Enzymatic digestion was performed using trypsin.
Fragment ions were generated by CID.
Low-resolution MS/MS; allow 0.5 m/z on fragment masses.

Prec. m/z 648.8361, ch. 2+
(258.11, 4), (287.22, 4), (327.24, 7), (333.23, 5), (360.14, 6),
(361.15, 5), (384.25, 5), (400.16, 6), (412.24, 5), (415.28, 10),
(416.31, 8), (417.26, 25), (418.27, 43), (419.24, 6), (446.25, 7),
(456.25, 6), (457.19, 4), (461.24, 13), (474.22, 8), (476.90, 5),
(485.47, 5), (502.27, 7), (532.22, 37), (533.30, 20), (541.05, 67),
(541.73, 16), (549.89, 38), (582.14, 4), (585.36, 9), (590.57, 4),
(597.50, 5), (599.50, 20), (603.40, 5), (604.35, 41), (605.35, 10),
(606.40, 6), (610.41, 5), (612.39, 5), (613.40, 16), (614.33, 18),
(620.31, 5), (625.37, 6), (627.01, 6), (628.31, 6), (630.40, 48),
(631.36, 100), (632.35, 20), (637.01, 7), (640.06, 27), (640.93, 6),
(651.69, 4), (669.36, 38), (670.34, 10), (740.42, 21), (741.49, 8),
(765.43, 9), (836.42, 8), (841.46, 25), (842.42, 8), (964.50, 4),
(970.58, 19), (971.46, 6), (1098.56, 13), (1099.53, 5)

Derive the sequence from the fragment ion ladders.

A precursor at m/z 648.8361 with charge 2+ means a neutral mass of 1295.658 Da.

y series from the C-terminal end, starting value H2O + H+ (19.018):
y 333.23: +314.21 = possibly K/Q + W
y 461.24: +128.01 = K/Q
y 532.22: +70.98 = A
y 669.36: +137.14 = H
y 740.42: +71.06 = A
y 841.46: +101.04 = T
y 970.58: +129.12 = E
y 1098.56: +127.98 = K/Q
MH+ - last y ion: 198.10 = possibly P + T, or V + V

We read the b series from the N-terminus, starting from a proton (1.007):
b 327.24: +326.23 = maybe Y + Y
b 456.25: +129.01 = E
b 628.31: +172.06 = possibly A + T, or D + G
b 765.43: +137.12 = H
b 836.42: +70.99 = A
b 964.50: +128.08 = K/Q
Last b ion to MH+ minus water: 314.15 = possibly K/Q + W

The steps fix [gap 198.10](K/Q)ETAHA(K/Q)[gap 314.21], where a mass stands for residues that they leave open.

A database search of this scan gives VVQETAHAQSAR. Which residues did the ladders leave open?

198.10 = VV (calculated 198.137)
314.21 = SAR (calculated 314.170)
The peptide's calculated mass is 1295.658 Da.

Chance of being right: 0.99
Peak labels: 327.24 (b3), 333.23 (y3), 456.25 (b4), 461.24 (y4), 532.22 (y5), 549.89 (y10^2), 599.50 (y11^2), 610.41 (b6-H2O), 628.31 (b6), 640.06 (prec-H2O^2), 669.36 (y6), 670.34 (y6 13C), 740.42 (y7), 741.49 (y7 13C), 765.43 (b7), 836.42 (b8), 841.46 (y8), 842.42 (y8 13C), 964.50 (b9), 970.58 (y9), 971.46 (y9 13C), 1098.56 (y10), 1099.53 (y10 13C)